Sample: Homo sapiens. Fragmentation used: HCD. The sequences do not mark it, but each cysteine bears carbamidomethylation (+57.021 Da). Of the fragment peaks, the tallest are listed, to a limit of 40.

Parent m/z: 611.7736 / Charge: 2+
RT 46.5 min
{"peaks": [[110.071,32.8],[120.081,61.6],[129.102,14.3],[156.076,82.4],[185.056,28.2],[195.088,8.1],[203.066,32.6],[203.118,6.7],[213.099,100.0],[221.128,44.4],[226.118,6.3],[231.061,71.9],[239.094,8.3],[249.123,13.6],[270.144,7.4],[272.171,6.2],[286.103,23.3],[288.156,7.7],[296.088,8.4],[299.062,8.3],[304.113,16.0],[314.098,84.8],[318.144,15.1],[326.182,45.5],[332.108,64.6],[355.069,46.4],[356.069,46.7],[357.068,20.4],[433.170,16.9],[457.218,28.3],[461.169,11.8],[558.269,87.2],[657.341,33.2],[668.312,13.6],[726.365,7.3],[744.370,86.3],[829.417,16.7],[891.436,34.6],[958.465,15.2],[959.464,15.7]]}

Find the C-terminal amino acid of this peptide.
Histidine, i.e. H.

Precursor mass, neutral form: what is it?
The calculation (m/z − 1.00728) × 2 returns 1221.533 Da.

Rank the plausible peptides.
{"DDTFSVTMLGH": "very strong"}

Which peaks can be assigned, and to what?
Imm-H (110.071), Imm-F (120.081), y1 (156.076), y2-18 (195.088), a2 (203.066), y2 (213.099), int TF-28 (221.128), b2 (231.061), int TF (249.123), int SVT-18 (270.144), int SVT (288.156), a3 (304.113), b3-18 (314.098), y3 (326.182), b3 (332.108), y4 (457.218), b4-18 (461.169), y5 (558.269), y6 (657.341), y7-18 (726.365), y7 (744.370), y8 (891.436)

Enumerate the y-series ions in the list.
y1, y2, y3, y4, y5, y6, y7 and y8.

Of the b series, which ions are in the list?
b2 and b3.

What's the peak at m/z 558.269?
m/z 558.269 represents y5, namely the last 5 residues (TMLGH), charge 1+.